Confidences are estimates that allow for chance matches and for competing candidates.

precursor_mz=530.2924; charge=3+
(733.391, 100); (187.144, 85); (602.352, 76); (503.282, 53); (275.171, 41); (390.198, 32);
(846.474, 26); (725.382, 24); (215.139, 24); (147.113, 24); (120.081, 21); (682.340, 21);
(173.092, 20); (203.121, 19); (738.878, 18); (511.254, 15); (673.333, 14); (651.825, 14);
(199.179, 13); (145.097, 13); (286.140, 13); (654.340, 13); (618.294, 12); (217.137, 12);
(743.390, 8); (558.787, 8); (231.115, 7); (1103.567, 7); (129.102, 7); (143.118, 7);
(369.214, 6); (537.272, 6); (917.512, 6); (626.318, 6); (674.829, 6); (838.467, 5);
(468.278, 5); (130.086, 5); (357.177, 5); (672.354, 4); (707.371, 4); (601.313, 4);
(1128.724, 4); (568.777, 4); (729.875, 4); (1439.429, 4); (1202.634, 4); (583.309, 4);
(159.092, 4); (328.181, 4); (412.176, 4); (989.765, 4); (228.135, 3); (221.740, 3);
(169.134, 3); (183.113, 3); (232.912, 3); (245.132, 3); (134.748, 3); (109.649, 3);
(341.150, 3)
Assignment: TLTAVDAAIMVIDGAK
Probability: 0.99
Close rivals: none in contention
PTMs: none
Chemical formula: C69H121N17O23S
Monoisotopic mass: 1587.8542 Da
Mass error: +0.7 ppm
Matched intensity: 75%
Protein: Peptide chain release factor 3 (prfC, A1B0I9)
Location: 103-118
Observed mass: 1587.855 Da
Order not fixed by the main ion series: T1-L2, T3-A4, G14-A15
Fragment annotation:
| m/z | ion |
|---|---|
| 129.10 | y1-H2O |
| 130.09 | y1-NH3 |
| 145.10 | int(TA-CO) |
| 147.11 | y1 |
| 173.09 | int(TA) |
| 187.14 | a2 |
| 203.12 | int(MV-CO) |
| 215.14 | b2 |
| 217.14 | int(IM-CO) |
| 231.12 | int(MV) |
| 245.13 | int(IM) |
| 275.17 | y3 |
| 286.14 | int(AVD) |
| 357.18 | int(AVDA) |
| 369.21 | b4-H2O |
| 390.20 | y4 |
| 468.28 | b5-H2O |
| 503.28 | y5 |
| 583.31 | b6-H2O |
| 601.31 | b6 |
| 602.35 | y6 |
| 654.34 | b7-H2O |
| 672.35 | b7 |
| 725.38 | b8-H2O |
| 733.39 | y7 |
| 743.39 | b8 |
| 838.47 | b9-H2O |
| 846.47 | y8 |
| 917.51 | y9 |
| 1103.57 | y11 |
| 1202.63 | y12 |

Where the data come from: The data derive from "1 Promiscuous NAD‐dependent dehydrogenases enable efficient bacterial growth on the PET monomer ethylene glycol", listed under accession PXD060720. The sample analysed here came from Paracoccus denitrificans SD1. Recorded for this sample: material: cells. Protein cleavage by trypsin. Fragmentation by HCD; spectra measured on Orbitrap Exploris 480.